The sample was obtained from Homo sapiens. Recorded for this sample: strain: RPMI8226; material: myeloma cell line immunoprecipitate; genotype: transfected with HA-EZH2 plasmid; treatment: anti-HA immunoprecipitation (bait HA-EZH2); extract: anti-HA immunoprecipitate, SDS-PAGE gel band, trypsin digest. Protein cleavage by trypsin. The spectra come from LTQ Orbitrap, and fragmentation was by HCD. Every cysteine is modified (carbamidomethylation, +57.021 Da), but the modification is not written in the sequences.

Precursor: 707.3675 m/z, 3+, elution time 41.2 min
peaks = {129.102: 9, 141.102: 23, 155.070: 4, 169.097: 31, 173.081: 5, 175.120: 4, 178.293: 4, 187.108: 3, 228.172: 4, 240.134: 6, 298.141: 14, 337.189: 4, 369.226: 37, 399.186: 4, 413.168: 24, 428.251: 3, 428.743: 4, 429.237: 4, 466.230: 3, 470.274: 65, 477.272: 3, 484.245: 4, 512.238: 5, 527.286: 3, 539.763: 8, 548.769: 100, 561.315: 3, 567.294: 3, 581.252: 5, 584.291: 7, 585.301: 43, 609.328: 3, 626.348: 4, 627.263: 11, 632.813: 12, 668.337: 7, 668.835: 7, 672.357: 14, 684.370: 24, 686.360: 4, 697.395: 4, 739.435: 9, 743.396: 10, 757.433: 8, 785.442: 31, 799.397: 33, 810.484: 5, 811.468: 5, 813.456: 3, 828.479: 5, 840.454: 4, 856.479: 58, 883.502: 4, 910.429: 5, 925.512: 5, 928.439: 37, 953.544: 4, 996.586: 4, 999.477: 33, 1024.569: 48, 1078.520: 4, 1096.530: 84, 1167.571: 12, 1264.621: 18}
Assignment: VKESS(fo)IIAPAPAEDVDTPPR
Reliability: possible
Other possibilities: VKES(fo)SIIAPAPAEDVDTPPR (possible)
Source protein: Histone-lysine N-methyltransferase EZH2 (EZH2, Q15910)
Neutral mass: 2119.081 Da
Ion assignments (first sequence): int(AP-CO) at 141.102, int(AP) at 169.097, y1 at 175.120, b2 at 228.172, int(APA) at 240.134, int(PAE) at 298.141, int(APAP) at 337.189, y3 at 369.226, int(PAED) at 413.168, b8++ at 428.743, int(SS(fo)II) at 429.237, int(PAPAE) at 466.230, y4 at 470.274, b9++ at 477.272, int(PAEDV) at 512.238, y10-H2O++ at 539.763, y10++ at 548.769, b11++ at 561.315, y5-H2O at 567.294, y11++ at 584.291, y5 at 585.301, int(PAEDVD) at 627.263, y12++ at 632.813, y13++ at 668.337, y13++ M+1 at 668.835, b6 at 672.357, y6 at 684.370, b7 at 785.442, y7 at 799.397, a8 at 828.479, b8 at 856.479, y8-H2O at 910.429, y8 at 928.439, y9 at 999.477, b10 at 1024.569, y10-H2O at 1078.520, y10 at 1096.530, y11 at 1167.571, y12 at 1264.621